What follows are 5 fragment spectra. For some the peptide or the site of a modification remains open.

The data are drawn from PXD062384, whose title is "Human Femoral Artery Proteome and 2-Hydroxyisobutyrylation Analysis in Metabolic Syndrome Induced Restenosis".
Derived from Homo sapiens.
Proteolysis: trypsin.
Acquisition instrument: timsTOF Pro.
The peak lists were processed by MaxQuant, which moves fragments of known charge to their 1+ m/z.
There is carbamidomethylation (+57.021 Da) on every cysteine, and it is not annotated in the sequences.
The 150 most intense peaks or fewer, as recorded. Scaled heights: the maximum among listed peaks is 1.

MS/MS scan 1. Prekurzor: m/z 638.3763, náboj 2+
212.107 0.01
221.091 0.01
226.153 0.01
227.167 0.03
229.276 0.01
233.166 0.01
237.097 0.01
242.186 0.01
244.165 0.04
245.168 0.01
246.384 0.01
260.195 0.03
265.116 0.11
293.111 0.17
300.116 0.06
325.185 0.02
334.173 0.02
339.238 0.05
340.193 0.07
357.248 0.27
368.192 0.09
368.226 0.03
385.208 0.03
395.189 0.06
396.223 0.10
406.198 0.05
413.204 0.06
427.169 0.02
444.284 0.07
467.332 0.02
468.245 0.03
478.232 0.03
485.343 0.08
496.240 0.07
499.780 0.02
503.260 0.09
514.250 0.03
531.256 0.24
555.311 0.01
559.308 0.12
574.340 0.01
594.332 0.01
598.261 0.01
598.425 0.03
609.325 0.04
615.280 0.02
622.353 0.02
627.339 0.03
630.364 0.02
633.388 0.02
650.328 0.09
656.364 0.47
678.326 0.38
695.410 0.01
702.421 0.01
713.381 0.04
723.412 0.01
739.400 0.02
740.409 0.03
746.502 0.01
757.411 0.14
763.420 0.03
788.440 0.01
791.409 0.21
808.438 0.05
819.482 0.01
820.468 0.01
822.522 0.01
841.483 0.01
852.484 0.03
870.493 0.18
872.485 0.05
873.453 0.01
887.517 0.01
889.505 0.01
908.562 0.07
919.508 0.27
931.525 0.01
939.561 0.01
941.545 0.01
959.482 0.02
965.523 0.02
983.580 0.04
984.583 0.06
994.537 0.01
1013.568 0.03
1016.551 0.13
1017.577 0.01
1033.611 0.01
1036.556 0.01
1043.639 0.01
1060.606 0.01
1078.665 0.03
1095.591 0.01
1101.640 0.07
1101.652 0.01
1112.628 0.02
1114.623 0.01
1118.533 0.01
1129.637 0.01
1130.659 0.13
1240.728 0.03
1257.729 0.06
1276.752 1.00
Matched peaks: 260.195 -> y2, 357.248 -> y3, 485.343 -> y4, 598.425 -> y5, 908.562 -> y7, 1078.665 -> y9, 574.340 -> y10++, 368.192 -> b4, 531.256 -> b5, 678.326 -> b6, 791.409 -> b7, 919.508 -> b8, 1016.551 -> b9, 1129.637 -> b10, 242.186 -> y2-H2O, 339.238 -> y3-H2O, 467.332 -> y4-H2O, 1130.659 -> y10-NH3, 237.097 -> b3-H2O, 499.780 -> b9-H2O++, 1112.628 -> b10-NH3, 503.260 -> a5, 650.328 -> a6, 1101.640 -> a10, 334.173 -> internal GLY
Best candidate: QS(-18.01)GLYFIKPLK (90%)

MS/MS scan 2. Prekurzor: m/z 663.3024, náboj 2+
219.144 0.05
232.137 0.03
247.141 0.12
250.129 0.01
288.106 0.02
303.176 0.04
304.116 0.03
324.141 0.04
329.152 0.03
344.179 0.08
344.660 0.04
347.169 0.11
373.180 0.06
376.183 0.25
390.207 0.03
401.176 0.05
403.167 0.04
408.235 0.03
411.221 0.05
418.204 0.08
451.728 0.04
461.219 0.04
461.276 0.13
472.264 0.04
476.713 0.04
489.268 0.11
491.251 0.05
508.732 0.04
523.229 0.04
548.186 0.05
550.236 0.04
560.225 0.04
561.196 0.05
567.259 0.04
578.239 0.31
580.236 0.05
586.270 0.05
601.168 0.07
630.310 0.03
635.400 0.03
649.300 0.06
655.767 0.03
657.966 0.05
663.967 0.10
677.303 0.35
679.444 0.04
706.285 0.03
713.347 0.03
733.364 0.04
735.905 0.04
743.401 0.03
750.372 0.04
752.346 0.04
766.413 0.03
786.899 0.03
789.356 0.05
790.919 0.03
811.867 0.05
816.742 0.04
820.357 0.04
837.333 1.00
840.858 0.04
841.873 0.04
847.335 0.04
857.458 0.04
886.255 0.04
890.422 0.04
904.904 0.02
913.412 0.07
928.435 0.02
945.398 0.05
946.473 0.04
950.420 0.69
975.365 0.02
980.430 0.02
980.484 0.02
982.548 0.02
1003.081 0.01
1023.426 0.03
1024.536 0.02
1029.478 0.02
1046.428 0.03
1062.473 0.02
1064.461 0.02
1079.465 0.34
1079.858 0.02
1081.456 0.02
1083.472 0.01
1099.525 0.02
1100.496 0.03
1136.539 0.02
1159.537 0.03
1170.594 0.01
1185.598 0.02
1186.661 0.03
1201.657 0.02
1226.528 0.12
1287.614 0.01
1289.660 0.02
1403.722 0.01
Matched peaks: 232.137 -> y2, 347.169 -> y3, 418.204 -> y4, 578.239 -> y5, 677.303 -> y6, 837.333 -> y7, 950.420 -> y8, 1079.465 -> y9, 1226.528 -> y10, 247.141 -> b2, 376.183 -> b3, 489.268 -> b4, 649.300 -> b5, 401.176 -> y4-NH3, 461.276 -> a4, 403.167 -> internal EIC, 550.236 -> internal FEIC
Best candidate: VFEICVCAN(+0.98)GR (95%)

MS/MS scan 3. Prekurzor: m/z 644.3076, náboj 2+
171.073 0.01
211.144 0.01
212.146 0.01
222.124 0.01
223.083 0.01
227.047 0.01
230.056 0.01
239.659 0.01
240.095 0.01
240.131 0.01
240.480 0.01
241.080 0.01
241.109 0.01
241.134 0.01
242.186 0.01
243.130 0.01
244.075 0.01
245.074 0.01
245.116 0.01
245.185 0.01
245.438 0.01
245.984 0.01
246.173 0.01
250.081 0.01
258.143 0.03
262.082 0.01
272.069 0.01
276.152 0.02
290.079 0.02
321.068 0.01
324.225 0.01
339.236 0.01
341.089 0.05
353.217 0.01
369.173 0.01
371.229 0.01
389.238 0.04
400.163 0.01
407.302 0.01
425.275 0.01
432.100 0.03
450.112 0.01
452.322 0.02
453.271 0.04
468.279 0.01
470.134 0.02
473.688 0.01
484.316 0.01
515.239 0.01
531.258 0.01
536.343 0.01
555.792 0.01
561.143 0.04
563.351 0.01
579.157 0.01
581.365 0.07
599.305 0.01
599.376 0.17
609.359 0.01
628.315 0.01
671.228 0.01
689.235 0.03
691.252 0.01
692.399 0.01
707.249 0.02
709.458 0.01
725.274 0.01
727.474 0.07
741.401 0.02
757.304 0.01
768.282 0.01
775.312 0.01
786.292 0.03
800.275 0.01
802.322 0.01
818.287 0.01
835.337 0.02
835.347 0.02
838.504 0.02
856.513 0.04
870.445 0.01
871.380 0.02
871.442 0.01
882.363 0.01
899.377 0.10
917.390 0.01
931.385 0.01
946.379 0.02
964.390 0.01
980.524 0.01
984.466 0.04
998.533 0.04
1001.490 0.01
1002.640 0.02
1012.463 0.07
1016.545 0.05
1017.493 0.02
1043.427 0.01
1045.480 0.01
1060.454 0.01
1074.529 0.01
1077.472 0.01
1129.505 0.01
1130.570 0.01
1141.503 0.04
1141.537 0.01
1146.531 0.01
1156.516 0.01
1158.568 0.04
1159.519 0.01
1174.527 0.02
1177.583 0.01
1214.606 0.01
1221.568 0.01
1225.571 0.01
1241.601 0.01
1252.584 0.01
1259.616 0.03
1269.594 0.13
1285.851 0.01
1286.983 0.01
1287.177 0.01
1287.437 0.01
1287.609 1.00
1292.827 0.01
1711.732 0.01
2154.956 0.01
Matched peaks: 276.152 -> y2, 389.238 -> y3, 599.376 -> y5, 727.474 -> y6, 838.504 -> y7, 998.533 -> y8, 1158.568 -> y9, 290.079 -> b2, 450.112 -> b3, 561.143 -> b4, 689.235 -> b5, 786.292 -> b6, 899.377 -> b7, 1012.463 -> b8, 1141.503 -> b9, 258.143 -> y2-H2O, 371.229 -> y3-H2O, 484.316 -> y4-H2O, 581.365 -> y5-H2O, 709.458 -> y6-H2O, 980.524 -> y8-H2O, 1141.537 -> y9-NH3, 272.069 -> b2-H2O, 432.100 -> b3-H2O, 671.228 -> b5-H2O, 768.282 -> b6-H2O, 262.082 -> a2, 871.380 -> a7, 984.466 -> a8, 1287.609 -> precursor, 324.225 -> internal PLL, 339.236 -> internal KPL, 400.163 -> internal CE(-18.01)K, 452.322 -> internal KPLL, 453.271 -> internal PLLE
Best candidate: ECCE(-18.01)KPLLEK (65%); else E(-18.01)CCEKPLLEK (25%)

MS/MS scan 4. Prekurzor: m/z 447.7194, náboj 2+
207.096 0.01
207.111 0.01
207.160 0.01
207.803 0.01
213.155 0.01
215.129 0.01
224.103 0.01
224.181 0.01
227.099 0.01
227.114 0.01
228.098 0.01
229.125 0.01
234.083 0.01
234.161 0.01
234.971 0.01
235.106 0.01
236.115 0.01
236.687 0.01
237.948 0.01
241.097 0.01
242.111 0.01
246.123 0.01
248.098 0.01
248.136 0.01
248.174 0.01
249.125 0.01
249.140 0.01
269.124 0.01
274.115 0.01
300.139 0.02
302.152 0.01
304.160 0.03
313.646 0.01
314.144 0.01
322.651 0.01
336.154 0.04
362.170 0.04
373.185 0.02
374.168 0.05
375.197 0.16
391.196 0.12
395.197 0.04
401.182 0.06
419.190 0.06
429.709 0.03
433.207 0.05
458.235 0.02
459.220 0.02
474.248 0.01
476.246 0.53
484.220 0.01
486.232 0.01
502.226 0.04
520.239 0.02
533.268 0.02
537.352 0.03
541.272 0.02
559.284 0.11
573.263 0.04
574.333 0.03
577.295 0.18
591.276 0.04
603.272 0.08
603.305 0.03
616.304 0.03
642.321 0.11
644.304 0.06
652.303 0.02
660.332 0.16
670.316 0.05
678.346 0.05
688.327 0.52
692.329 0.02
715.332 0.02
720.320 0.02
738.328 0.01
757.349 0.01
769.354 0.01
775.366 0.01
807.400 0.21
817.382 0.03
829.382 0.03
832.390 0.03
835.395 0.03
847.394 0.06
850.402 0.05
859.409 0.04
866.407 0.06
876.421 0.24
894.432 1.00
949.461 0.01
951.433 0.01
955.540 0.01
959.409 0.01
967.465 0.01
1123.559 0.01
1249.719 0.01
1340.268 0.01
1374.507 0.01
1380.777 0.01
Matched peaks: 304.160 -> y2, 391.196 -> y3, 559.284 -> y5, 660.332 -> y6, 235.106 -> b2, 336.154 -> b3, 591.276 -> b6, 720.320 -> b7, 373.185 -> y3-H2O, 374.168 -> y3-NH3, 541.272 -> y5-H2O, 642.321 -> y6-H2O, 486.232 -> b5-H2O, 573.263 -> b6-H2O, 207.111 -> a2, 692.329 -> a7, 894.432 -> precursor
Best candidate: YATS(-18.01)VSER (50%); else YAT(-18.01)SVSER (35%)

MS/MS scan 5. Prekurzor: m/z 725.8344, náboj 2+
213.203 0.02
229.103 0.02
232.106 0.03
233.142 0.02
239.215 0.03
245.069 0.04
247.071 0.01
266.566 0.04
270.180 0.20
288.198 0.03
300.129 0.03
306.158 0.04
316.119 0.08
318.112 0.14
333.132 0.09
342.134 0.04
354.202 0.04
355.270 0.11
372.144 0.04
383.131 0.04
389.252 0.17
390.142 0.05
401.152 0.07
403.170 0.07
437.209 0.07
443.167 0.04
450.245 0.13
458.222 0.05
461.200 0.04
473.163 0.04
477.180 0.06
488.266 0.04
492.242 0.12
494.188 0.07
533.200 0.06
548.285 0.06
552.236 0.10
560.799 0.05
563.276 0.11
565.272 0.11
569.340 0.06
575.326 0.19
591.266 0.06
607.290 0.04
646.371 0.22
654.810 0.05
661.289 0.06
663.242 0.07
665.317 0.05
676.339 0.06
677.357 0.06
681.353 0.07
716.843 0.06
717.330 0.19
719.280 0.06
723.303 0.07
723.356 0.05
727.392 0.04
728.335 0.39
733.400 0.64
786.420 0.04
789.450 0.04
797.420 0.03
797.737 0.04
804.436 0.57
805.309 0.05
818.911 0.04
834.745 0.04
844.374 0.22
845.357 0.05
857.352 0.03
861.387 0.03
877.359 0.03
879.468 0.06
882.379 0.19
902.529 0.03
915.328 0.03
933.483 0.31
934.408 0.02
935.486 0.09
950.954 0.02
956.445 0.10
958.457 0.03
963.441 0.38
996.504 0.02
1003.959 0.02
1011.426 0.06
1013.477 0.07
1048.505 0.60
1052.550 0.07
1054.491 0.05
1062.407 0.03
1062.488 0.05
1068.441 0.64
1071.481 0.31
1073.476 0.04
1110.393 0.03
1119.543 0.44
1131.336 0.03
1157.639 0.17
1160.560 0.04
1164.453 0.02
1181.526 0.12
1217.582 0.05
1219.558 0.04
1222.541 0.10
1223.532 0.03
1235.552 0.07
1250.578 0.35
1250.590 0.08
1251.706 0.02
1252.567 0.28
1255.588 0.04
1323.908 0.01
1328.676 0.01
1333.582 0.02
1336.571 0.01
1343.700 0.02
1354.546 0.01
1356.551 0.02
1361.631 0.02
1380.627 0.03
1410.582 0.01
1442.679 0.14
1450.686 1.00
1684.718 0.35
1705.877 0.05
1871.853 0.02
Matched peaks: 389.252 -> y3, 575.326 -> y4, 646.371 -> y5, 733.400 -> y6, 804.436 -> y7, 933.483 -> y8, 1048.505 -> y9, 1119.543 -> y10, 1250.578 -> y11, 403.170 -> b4, 805.309 -> b8, 1062.407 -> b10, 786.420 -> y7-H2O, 1361.631 -> y12-H2O, 716.843 -> precursor-H2O++, 717.330 -> precursor-NH3++, 318.112 -> internal MAD
Best candidate: AEMADQ(+0.98)ASAWLTR (99%)